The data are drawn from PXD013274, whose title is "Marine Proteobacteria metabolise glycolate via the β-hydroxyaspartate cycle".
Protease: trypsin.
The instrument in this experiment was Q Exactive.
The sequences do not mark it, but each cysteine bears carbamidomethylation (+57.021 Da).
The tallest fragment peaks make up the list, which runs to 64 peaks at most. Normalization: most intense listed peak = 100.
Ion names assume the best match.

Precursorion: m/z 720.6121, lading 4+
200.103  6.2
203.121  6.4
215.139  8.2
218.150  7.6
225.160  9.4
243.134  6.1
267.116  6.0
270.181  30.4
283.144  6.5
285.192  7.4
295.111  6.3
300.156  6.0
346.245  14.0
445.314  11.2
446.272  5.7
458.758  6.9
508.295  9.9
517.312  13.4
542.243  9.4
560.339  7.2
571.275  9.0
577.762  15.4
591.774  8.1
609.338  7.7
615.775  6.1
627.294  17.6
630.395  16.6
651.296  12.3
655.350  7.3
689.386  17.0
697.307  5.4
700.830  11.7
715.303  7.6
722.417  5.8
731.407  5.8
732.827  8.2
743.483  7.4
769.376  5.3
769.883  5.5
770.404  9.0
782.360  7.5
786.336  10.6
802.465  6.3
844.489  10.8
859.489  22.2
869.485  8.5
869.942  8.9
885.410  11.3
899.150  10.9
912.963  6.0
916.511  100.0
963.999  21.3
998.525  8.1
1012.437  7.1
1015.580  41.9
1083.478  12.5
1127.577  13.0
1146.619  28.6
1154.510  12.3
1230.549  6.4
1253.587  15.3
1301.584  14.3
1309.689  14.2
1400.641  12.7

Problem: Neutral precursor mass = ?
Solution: 2878.419 Da, i.e. (m/z − 1.00728) × 4.

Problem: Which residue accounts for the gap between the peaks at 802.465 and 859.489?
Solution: Observed difference: 57.024. Matching residue: glycine (G). Residue mass: 57.021.

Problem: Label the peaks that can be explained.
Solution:
218.150: y2 +AK
346.245: y3 +K
445.314: y4 +V
560.339: y5 +D
689.386: y6 +E
802.465: y7 +I
859.489: y8 +G
916.511: y9 +G
458.758: y9(2+)
1015.580: y10 +V
508.295: y10(2+)
1146.619: y11 +M
1309.689: y12 +Y
655.350: y12(2+)
912.963: y17(2+)
270.181: b3 +AVV
215.139: int(IE-28)
243.134: int(IE)
267.116: int(YM-28)
295.111: int(YM)
300.156: int(GIE)

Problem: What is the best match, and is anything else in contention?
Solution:
1. AVVAGEYDHLPEAAFYMVGGIEDVKAK (prob. 0.99)

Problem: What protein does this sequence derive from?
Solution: ATP synthase subunit beta (atpD, A1B8P0), residues 439 to 465.

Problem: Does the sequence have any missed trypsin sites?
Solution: 1 skipped, after K25.